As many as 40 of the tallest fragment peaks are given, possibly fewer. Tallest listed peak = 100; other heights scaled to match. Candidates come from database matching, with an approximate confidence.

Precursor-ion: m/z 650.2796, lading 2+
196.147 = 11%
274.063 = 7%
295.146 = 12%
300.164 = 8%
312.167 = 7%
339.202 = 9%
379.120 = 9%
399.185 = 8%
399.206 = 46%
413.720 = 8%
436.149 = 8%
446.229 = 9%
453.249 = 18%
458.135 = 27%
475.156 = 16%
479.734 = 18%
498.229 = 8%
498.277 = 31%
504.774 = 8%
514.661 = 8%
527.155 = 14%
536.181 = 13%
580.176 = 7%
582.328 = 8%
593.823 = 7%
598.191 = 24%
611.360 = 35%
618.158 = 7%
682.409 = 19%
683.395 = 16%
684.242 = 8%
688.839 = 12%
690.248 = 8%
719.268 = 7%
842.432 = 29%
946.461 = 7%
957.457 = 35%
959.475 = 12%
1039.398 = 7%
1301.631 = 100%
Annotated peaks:
  399.206 y3
  498.277 y4
  611.360 y5
  682.409 y6
  842.432 y7
  957.457 y8
  458.135 b4
  618.158 b5
  295.146 y2-NH3
Sequence: [-17.0265]-QC[+57.0215]ADC[+57.0215]ALVSHR - very strong, 99%
PTMs: cyclisation to pyroglutamate on the N-terminus, carbamidomethylation on C2 and carbamidomethylation on C5
Explained intensity: 37%
Bonds covered: 6 of 10
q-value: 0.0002
From protein: Zinc finger FYVE domain-containing protein 21 (Zfyve21, Q8VCM3)
Observed mass: 1298.545 Da
Residues the ladder does not order: Q1-A3, S9-R11

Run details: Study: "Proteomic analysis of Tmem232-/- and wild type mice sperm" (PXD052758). In terms of species, the sample is from Mus musculus. The sample: material: sperm from caudal epididymis; time: 8 weeks old; multiplexed genotypes: Tmem232 knockout and wild type. Digestion protease: trypsin. Spectra were acquired on timsTOF Pro. Fragment peaks have been charge-reduced to 1+ wherever their charge could be determined.